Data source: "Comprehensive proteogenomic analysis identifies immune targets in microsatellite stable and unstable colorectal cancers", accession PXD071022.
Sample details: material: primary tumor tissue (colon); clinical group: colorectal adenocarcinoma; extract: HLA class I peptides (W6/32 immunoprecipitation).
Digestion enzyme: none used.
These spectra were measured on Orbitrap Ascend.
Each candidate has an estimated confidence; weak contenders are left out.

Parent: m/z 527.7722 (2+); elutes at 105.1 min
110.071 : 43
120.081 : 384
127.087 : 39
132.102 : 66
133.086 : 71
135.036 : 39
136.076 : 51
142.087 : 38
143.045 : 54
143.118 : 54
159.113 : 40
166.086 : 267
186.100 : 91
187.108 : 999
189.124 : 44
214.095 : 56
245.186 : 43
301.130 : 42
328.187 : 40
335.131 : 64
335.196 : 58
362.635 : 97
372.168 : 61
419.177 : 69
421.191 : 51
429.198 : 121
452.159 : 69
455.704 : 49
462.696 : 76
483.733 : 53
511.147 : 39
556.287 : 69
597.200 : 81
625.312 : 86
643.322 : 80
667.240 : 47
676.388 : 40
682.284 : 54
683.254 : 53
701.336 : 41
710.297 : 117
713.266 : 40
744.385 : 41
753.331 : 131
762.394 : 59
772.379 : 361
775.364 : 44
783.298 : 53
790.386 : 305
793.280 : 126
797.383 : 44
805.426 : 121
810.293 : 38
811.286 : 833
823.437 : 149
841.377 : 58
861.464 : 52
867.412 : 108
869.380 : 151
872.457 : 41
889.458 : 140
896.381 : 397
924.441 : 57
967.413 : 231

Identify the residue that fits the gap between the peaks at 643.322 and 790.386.
Spacing 147.064 -> phenylalanine (F), residue mass 147.068.

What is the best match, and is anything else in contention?
YHALASFVF [99%]

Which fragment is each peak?
110.071 (H immonium) | 120.081 (F immonium) | 136.076 (Y immonium) | 166.086 (y1) | 301.130 (b2) | 372.168 (b3) | 556.287 (b5) | 625.312 (b6-H2O) | 643.322 (b6) | 762.394 (a7) | 772.379 (b7-H2O) | 790.386 (b7) | 861.464 (a8) | 889.458 (b8)